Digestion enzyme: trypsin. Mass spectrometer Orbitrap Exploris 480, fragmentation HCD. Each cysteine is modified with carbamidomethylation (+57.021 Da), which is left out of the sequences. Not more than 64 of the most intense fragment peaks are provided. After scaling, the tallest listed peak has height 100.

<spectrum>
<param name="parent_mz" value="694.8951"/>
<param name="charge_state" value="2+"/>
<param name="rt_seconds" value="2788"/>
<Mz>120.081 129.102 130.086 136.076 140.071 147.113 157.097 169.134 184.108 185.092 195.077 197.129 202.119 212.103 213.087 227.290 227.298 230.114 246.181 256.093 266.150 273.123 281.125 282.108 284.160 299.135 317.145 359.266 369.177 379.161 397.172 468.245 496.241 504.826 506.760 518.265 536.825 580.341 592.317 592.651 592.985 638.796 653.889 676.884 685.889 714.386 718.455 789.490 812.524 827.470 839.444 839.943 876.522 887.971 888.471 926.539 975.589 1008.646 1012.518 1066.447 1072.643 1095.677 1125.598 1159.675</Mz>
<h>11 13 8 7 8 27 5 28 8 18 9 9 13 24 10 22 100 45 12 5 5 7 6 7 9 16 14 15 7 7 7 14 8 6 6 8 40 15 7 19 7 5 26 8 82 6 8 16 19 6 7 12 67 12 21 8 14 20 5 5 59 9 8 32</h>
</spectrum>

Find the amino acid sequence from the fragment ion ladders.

Taking the precursor at m/z 694.8951 with its charge of 2+, we get a neutral mass of 1387.776 Da.

y ladder, starting at 19.018 for water plus a proton, read from the C-terminus:
y1 147.113: +128.095 = K
y2 246.181: +99.068 = V
y3 359.266: +113.085 = L/I
y ion 718.455: +359.189 = a gap (residues unknown)
y ion 789.490: +71.035 = A
y ion 876.522: +87.032 = S
y ion 975.589: +99.067 = V
y ion 1072.643: +97.054 = P
y ion 1159.675: +87.032 = S
What remains between the final y ion and the whole peptide (MH+)? 229.11 = a gap that may be Q + T (this step gives no order)

For the b series, read from the N-terminus and start from a proton (1.007):
b2 230.114: +229.107 = a gap that may be Q + T (this step gives no order)
b3 317.145: +87.031 = S

These singly charged ions give only part of the sequence: [gap 229.107]SPVSA[gap 359.189]LVK. L is written for L/I.

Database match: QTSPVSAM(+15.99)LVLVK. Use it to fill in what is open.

229.107 Da is QT, whose residues add up to 229.106.
359.189 Da is M(+15.99)LV, whose residues add up to 359.188.
Total: 1387.774 Da calculated, 1387.776 Da from the precursor.

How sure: very high
Peak assignments:
147.11 → y(1)
246.18 → y(2)
359.27 → y(3)
718.46 → y(6)
789.49 → y(7)
876.52 → y(8)
975.59 → y(9)
1072.64 → y(10)
536.83 → y(10) 2+
1159.68 → y(11)
580.34 → y(11) 2+
230.11 → b(2)
317.15 → b(3)
129.10 → y(1)-H2O
130.09 → y(1)-NH3
812.52 → y(8)-CH4SO
1008.65 → y(10)-CH4SO
504.83 → y(10)-CH4SO 2+
1095.68 → y(11)-CH4SO
212.10 → b(2)-H2O
213.09 → b(2)-NH3
299.14 → b(3)-H2O
397.17 → b(4)-NH3
496.24 → b(5)-NH3
1012.52 → b(10)-H2O
1125.60 → b(11)-H2O
202.12 → a(2)
685.89 → precursor-H2O 2+
157.10 → internal-SP-CO
169.13 → internal-PV-CO
185.09 → internal-SP
197.13 → internal-PV
266.15 → internal-SPV-H2O
284.16 → internal-SPV